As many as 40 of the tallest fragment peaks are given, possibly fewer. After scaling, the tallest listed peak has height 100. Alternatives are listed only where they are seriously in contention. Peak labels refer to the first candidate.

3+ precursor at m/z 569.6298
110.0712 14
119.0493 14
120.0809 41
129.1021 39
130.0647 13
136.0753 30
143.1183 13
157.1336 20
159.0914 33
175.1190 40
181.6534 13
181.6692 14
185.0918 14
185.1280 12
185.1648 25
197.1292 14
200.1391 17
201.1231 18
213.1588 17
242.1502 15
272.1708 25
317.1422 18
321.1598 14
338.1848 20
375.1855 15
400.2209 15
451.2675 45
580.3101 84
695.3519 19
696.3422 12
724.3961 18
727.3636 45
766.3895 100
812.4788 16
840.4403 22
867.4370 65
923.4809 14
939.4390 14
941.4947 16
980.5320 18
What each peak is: 175.1190 y1 +R, 338.1848 y2 +Y, 451.2675 y3 +I, 580.3101 y4 +E, 766.3895 y5 +W, 867.4370 y6 +T, 400.2209 b4, 727.3636 b7 +PTE, 840.4403 b8 +L, 941.4947 b9 +T, 321.1598 y2-NH3, 375.1855 y5-NH3^2, 923.4809 b9-H2O, 136.0753 Imm-Y, 159.0914 Imm-W
Likeliest peptide: VKGDPTELTWEIYR
Probability correct: 98%
Modified residues: none
Theoretical neutral mass: 1705.8675 Da
Mass error: +0.0 ppm
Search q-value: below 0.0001
Measured neutral mass: 1705.868 Da
Residues whose order the peaks leave open: V1-D4, P5-E7

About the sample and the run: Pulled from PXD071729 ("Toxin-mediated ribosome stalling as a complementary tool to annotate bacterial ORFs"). Species: Mycobacterium tuberculosis H37Rv. Peptides were produced with trypsin as the protease. Run on Orbitrap Eclipse.